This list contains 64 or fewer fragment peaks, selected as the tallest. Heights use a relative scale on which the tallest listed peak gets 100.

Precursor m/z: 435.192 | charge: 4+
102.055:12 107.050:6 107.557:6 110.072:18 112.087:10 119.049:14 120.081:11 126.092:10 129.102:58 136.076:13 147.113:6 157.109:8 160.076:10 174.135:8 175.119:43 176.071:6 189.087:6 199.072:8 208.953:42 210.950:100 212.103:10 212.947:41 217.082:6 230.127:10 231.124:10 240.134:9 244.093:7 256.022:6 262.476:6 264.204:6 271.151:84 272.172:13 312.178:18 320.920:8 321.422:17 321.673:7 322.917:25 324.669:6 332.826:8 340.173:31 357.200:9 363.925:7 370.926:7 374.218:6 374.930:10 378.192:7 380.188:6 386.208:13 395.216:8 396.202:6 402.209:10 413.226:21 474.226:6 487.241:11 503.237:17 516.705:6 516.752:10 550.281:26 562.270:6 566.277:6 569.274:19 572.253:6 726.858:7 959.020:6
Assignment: unidentified
Measured neutral mass: 1736.739 Da

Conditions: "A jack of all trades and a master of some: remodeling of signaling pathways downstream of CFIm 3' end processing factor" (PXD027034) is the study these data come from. The sample analysed here came from Homo sapiens. Recorded for this sample: material: cultured cells (cell line). Instrument: Q Exactive HF.